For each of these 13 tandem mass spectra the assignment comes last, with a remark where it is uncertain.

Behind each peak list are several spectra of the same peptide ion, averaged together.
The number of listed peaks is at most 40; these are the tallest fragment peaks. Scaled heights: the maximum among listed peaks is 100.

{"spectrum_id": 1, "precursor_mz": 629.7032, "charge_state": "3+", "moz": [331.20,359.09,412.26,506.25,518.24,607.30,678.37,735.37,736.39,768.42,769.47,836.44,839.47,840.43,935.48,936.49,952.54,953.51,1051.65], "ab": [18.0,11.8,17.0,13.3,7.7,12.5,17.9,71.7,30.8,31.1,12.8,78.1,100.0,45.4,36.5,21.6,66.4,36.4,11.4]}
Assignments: 331.20 (y3 +LAK); 607.30 (y5 +EF); 678.37 (y6 +A); 735.37 (y7 +G); 836.44 (y8 +T); 935.48 (y9 +V); 412.26 (b4); 768.42 (b7 +QDI); 839.47 (b8 +A); 952.54 (b9 +I); 1051.65 (b10 +V); 518.24 (b10-17(2+)); 736.39 (y7 13C); 769.47 (b7 13C); 840.43 (b8 13C); 936.49 (y9 13C); 953.51 (b9 13C)
Call: KAVLQDIAIVTGAEFLAK
P(correct): 99%
Modifications: none; Elemental formula: C87H147N21O25; Bond coverage: 9 of 17; Order taken from the database: K1-L4, Q5-I7, E14-F15, L16-K18

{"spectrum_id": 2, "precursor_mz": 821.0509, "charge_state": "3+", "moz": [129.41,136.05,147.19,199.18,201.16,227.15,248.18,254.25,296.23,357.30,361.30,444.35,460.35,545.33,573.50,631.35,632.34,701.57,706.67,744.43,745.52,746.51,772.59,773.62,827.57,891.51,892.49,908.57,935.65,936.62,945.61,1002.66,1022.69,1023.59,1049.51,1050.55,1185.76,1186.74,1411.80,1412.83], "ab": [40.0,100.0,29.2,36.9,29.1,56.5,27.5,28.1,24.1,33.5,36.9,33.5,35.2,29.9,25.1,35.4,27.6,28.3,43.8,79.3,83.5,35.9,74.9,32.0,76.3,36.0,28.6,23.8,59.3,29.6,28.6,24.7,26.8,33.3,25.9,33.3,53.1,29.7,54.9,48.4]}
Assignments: 147.19 (y1 +K); 357.30 (y3 +PL); 444.35 (y4 +S); 545.33 (y5 +T); 745.52 (y7 +SI); 908.57 (y8 +Y); 1023.59 (y9 +N[+0.9840]); 706.67 (y12(2+) +PEY); 631.35 (b5); 744.43 (b6 +L); 891.51 (b7 +F); 1049.51 (b9 +AS); 296.23 (a3); 136.05 (immonium Y); 746.51 (y7 13C)
Call: HADC[+57.0215]FLFASPEYN[+0.9840]YSITSPLK
P(correct): 99%
Modifications: carbamidomethylation on C4 and deamidation on N13; Elemental formula: C113H161N25O35S; Bond coverage: 11 of 20; Order taken from the database: H1-F5, A8-S9, P10-Y12, S15-I16, P19-L20

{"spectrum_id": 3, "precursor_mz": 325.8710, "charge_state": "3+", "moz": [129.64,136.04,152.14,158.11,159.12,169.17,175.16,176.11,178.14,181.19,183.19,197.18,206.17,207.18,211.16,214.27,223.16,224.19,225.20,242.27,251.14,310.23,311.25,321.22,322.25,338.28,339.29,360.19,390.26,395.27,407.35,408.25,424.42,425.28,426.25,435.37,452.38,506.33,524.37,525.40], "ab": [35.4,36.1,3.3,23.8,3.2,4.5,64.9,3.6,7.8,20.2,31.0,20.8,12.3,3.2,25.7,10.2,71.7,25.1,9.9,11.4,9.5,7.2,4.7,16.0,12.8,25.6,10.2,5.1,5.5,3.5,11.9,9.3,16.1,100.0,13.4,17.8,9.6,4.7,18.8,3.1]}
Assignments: 175.16 (y1 +R); 338.28 (y2 +Y); 425.28 (y3 +S); 524.37 (y4 +V); 424.42 (y7(2+) +LPL); 242.27 (b2 +KL); 452.38 (b4 +PL); 158.11 (y1-17); 506.33 (y4-18); 214.27 (a2); 321.22 (y2-17 or b3-18); 136.04 (immonium Y); 426.25 (y3 13C); 525.40 (y4 13C)
Call: KLPLVSYR
P(correct): 99%
Modifications: none; Elemental formula: C46H78N12O11; Bond coverage: 6 of 7; Order taken from the database: P3-L4

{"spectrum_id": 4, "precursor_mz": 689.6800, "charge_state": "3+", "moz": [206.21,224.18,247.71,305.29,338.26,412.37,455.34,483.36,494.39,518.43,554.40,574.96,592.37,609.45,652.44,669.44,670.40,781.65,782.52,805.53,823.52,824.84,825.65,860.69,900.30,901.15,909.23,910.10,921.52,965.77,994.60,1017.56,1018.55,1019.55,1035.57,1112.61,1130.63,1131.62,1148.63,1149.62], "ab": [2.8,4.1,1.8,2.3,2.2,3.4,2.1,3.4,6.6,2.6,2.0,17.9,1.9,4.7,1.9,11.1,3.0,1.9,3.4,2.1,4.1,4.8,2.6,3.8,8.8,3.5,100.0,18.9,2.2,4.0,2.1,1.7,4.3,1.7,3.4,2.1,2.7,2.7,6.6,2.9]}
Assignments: 338.26 (y2 +YR); 494.39 (y3 +R); 609.45 (y4 +D); 305.29 (y4(2+)); 823.52 (y6 +VD); 412.37 (y6(2+)); 1035.57 (y8 +PD); 518.43 (y8(2+)); 1148.63 (y9 +L); 574.96 (y9(2+)); 860.69 (y15(2+)); 909.23 (y16(2+) +P); 965.77 (y17(2+) +L); 805.53 (y6-18); 921.52 (y7-17); 1018.55 (y8-17); 1130.63 (y9-18); 1131.62 (y9-17); 900.30 (y16-18(2+)); 1019.55 (y8-17 13C); 1149.62 (y9 13C)
Call: HLPASNLADLPDVDDRYR
P(correct): 99%
Modifications: none; Elemental formula: C89H139N27O30; Bond coverage: 9 of 17; Order taken from the database: A4-D9, P11-D12, V13-D14, Y17-R18

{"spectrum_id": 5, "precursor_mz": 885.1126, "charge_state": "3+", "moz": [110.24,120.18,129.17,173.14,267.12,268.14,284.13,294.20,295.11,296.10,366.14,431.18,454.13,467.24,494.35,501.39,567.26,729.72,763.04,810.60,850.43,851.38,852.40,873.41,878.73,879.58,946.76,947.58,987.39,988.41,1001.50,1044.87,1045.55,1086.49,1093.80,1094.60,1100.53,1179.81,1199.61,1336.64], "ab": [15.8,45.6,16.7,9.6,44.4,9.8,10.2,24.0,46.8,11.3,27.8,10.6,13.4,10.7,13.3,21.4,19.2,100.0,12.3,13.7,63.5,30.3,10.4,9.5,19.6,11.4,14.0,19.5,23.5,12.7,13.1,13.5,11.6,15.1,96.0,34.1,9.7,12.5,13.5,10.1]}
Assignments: 294.20 (y2 +FK); 454.13 (y3 +C[+57.0215]); 567.26 (y4 +L); 284.13 (y4(2+)); 987.39 (y8); 494.35 (y8(2+)); 1086.49 (y9 +V); 947.58 (y17(2+)); 1045.55 (y19(2+) +PV); 1093.80 (y20(2+) +P); 729.72 (y20(3+)); 295.11 (b2 +FF); 366.14 (b3 +A); 467.24 (b4 +T); 1100.53 (b21(2+)); 267.12 (a2); 850.43 (y7 or y15(2+)); 120.18 (immonium F); 988.41 (y8 13C)
Call: FFATPPVHGSLAN[+0.9840]QVVHPADLC[+57.0215]FK
P(correct): 65%
Not ruled out: FFATPPVHGSLANQ[+0.9840]VVHPADLC[+57.0215]FK (35%)
Too few site-determining ions to place the modification firmly.

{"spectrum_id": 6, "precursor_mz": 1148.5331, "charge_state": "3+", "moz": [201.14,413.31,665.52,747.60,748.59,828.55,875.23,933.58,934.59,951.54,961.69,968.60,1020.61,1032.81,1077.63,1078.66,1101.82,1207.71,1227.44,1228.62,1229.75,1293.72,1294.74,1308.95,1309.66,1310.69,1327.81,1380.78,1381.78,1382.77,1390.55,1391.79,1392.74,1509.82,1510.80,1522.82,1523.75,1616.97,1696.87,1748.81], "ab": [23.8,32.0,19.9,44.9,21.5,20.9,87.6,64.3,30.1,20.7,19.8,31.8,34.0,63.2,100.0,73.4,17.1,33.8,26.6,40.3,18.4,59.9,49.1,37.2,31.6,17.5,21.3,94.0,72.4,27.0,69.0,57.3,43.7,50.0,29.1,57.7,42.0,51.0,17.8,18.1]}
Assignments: 747.60 (y6); 933.58 (y8 +GE); 1020.61 (y9 +S); 1077.63 (y10 +G); 1293.72 (y12 +SE); 1380.78 (y13 +S); 1509.82 (y14 +E); 961.69 (y17(2+) +PEW); 1227.44 (y21(2+)); 1308.95 (y22(2+) +Y); 1390.55 (y23(2+) +Y); 665.52 (b6); 828.55 (b7 +Y); 1522.82 (b12); 1748.81 (b14 +PE); 875.23 (b14(2+)); 1032.81 (b16(2+) +WE); 748.59 (y6 13C); 934.59 (y8 13C); 1078.66 (y10 13C); 1294.74 (y12 13C); 1381.78 (y13 13C); 1510.80 (y14 13C); 1523.75 (b12 13C)
Call: IVDISHYYREDMPEWESSEGSGEFLQLAR
P(correct): 90%
Modifications: none; Elemental formula: C152H223N39O51S; Bond coverage: 12 of 28; Order taken from the database: I1-H6, R9-M12, P13-E14, S18-E19, G22-E23, F24-R29

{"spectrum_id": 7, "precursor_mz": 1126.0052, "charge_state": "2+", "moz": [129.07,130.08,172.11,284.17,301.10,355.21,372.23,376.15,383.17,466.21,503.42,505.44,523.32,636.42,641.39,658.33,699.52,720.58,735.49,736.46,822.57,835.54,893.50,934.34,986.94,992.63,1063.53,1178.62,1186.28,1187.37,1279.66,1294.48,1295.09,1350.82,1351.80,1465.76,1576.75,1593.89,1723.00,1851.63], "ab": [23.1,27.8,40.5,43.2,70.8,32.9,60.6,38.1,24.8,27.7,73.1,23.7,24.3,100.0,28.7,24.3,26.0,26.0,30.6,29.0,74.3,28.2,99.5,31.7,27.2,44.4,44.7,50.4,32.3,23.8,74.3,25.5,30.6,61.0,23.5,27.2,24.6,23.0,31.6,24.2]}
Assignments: 376.15 (y4); 505.44 (y5 +E); 636.42 (y6 +M); 735.49 (y7 +V); 822.57 (y8 +S); 893.50 (y9 +A); 992.63 (y10 +V); 1063.53 (y11 +A); 1178.62 (y12 +D); 1279.66 (y13 +T); 1350.82 (y14 +A); 1465.76 (y15 +D); 1593.89 (y16 +Q); 1723.00 (y17 +E); 1851.63 (y18 +E); 172.11 (b2 +GN); 301.10 (b3 +E); 658.33 (b6 +VEE); 129.07 (y1-18); 130.08 (y1-17); 523.32 (y11-18(2+)); 1576.75 (y16-17); 284.17 (b3-17); 383.17 (b4-17); 641.39 (b6-17); 372.23 (a4); 1351.80 (y14 13C)
Call: GNEVEEQDATDAVASVMEGTAK
P(correct): 99%
Modifications: none; Elemental formula: C90H147N25O40S; Bond coverage: 17 of 21; Order taken from the database: G1-N2, G19-K22

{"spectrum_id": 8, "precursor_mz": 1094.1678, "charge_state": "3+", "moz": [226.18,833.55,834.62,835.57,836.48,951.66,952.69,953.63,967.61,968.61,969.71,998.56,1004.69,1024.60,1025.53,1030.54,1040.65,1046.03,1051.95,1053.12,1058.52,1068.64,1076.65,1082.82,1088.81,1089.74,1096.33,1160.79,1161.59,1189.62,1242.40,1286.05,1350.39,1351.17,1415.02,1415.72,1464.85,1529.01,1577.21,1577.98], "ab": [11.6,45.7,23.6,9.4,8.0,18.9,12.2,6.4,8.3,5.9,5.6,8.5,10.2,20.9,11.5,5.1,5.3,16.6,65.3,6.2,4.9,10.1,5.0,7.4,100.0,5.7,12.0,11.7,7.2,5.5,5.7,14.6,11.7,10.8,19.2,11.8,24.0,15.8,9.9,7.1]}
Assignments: 1058.52 (y11); 1088.81 (y22(2+)); 1160.79 (y24(2+) +GS); 1242.40 (y25(2+) +Y); 1286.05 (y26(2+) +S); 1350.39 (y27(2+) +E); 1415.02 (y28(2+) +E); 1051.95 (y31(3+) +PQV); 226.18 (b2 +KP); 1040.65 (y11-18)
Call: KPQVEESYGSGYGSRPQGGEEYGSGGGGYGRK
P(correct): 90%
Modifications: none; Elemental formula: C139H206N42O51; Bond coverage: 9 of 31; Order taken from the database: Q3-V4, G9-S10, G11-E21, Y22-K32

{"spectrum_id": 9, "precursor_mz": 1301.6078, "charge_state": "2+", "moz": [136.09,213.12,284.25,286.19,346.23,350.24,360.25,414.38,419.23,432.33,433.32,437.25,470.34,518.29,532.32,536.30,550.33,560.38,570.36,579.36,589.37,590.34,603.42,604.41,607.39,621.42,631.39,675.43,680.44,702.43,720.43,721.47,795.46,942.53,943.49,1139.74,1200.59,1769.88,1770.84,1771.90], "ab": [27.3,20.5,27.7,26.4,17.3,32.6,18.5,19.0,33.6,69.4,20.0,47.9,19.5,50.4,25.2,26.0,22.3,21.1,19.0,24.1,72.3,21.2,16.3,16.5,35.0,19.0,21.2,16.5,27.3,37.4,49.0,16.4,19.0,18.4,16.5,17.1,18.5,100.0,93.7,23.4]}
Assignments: 432.33 (y4); 579.36 (y5 +F); 680.44 (y6 +T); 795.46 (y7 +D); 942.53 (y8 +F); 1200.59 (y10 +EE); 1769.88 (y15); 550.33 (b5); 720.43 (b7 +VA); 414.38 (y4-18); 346.23 (b3-18); 532.32 (b5-18); 631.39 (b6-18); 702.43 (b7-18); 621.42 (a6); 136.09 (immonium Y); 433.32 (y4 13C); 721.47 (b7 13C); 1770.84 (y15 13C)
Call: ISYADVALPDELDEEFDTFPTSK
P(correct): 90%
Modifications: none; Elemental formula: C117H172N24O43; Bond coverage: 9 of 22; Order taken from the database: I1-D5, V6-A7, P9-D13, P20-K23

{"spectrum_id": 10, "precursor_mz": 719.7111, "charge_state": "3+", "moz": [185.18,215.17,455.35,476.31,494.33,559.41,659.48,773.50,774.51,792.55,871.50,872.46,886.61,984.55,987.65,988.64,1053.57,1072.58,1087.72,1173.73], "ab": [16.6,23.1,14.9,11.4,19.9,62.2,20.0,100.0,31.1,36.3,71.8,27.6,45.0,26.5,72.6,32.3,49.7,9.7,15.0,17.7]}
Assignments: 559.41 (y5); 773.50 (y7 +DV); 886.61 (y8 +L); 987.65 (y9 +T); 1173.73 (y11 +SV); 494.33 (b5); 871.50 (b8 +FDD); 984.55 (b9 +L); 455.35 (y4-17); 476.31 (b5-18); 1053.57 (b10-18); 774.51 (y7 13C); 872.46 (b8 13C); 988.64 (y9 13C)
Call: HVVSAFDDLSVTLDVSPSLR
P(correct): 90%
Modifications: none; Elemental formula: C95H153N25O32; Bond coverage: 7 of 19; Order taken from the database: H1-A5, F6-D8, S10-V11, D14-V15, S16-R20

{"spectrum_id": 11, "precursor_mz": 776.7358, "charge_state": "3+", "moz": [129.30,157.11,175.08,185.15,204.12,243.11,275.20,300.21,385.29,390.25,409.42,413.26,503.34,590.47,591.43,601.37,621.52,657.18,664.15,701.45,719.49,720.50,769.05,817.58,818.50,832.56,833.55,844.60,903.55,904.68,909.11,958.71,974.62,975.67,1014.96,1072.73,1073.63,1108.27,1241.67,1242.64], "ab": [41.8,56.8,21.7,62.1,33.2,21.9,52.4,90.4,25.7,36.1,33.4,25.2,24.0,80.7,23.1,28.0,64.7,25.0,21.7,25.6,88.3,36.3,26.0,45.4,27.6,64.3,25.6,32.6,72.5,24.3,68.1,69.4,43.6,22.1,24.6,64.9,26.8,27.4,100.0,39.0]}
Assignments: 204.12 (y2 +GK); 275.20 (y3 +A); 390.25 (y4 +D); 503.34 (y5 +L); 590.47 (y6 +S); 719.49 (y7 +E); 832.56 (y8 +L); 903.55 (y9 +A); 974.62 (y10 +A); 844.60 (y16(2+)); 909.11 (y17(2+) +E); 958.71 (y18(2+) +V); 1014.96 (y19(2+) +L); 1072.73 (y20(2+) +D); 1108.27 (y21(2+) +A); 185.15 (b2 +LA); 300.21 (b3 +D); 413.26 (b4 +L); 1241.67 (b11); 621.52 (b11(2+)); 701.45 (y7-18); 157.11 (a2); 385.29 (a4); 591.43 (y6 13C); 720.50 (y7 13C); 833.55 (y8 13C); 904.68 (y9 13C); 975.67 (y10 13C); 1242.64 (b11 13C)
Call: LADLVEERADELAALESLDAGK
P(correct): 99%
Modifications: none; Elemental formula: C99H166N26O38; Bond coverage: 16 of 21; Order taken from the database: E7-E11, G21-K22

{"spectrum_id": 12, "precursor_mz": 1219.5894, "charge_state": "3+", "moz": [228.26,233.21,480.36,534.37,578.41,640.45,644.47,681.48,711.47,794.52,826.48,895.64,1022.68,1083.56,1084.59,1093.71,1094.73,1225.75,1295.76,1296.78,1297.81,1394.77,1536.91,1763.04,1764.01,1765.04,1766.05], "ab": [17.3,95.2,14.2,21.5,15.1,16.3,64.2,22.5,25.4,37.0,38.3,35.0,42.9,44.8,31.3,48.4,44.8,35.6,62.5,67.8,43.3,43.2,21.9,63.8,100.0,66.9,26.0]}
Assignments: 644.47 (y6); 1022.68 (y9 +QHL); 1093.71 (y10 +A); 1295.76 (y12 +AM); 1536.91 (y15 +AAV); 1763.04 (y17 +PE); 640.45 (b5); 794.52 (b7-18); 233.21 (a2); 1394.77 (b13 or y13)
Call: FIYTDTAPELDGAQDQEPEAAVAMAQHLLVAADR
P(correct): 90%
Modifications: none; Elemental formula: C159H246N42O55S; Bond coverage: 7 of 33; Order taken from the database: F1-D5, T6-E17, P18-E19, A20-V22, A23-M24, Q26-L28, L29-R34

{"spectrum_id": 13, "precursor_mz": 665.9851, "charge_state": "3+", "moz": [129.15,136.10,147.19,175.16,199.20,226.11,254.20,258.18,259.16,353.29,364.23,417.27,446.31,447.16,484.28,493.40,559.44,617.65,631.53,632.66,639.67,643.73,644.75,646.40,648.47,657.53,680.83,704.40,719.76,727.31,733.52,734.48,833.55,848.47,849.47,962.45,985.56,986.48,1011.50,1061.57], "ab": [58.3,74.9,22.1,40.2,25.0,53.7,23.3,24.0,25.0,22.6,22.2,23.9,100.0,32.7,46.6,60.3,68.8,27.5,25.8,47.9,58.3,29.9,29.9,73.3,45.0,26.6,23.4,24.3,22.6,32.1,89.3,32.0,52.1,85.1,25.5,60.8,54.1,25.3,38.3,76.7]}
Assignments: 175.16 (y1 +R); 446.31 (y4 +GIT); 559.44 (y5 +I); 646.40 (y6 +S); 733.52 (y7 +S); 848.47 (y8 +D); 1011.50 (y9 +Y); 484.28 (b4); 727.31 (b6 +QD); 364.23 (b6(2+)); 985.56 (b8 +EE); 493.40 (b8(2+)); 632.66 (b10(2+) +YD); 719.76 (b12(2+) +SS); 258.18 (b2-18 or y2-18); 259.16 (b2-17 or y2-17); 617.65 (y16-18(3+) or y16-17(3+)); 136.10 (immonium Y); 447.16 (y4 13C); 734.48 (y7 13C); 849.47 (y8 13C); 986.48 (b8 13C)
Call: KFAHQDEEYDSSIGITR
P(correct): 99%
Modifications: none; Elemental formula: C86H130N24O31; Bond coverage: 9 of 16; Order taken from the database: K1-H4, Q5-D6, G14-T16

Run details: The sample was prepared from Zea mays. Note that fragmentation was by HCD. Expect fragment mass errors of up to 0.5 m/z.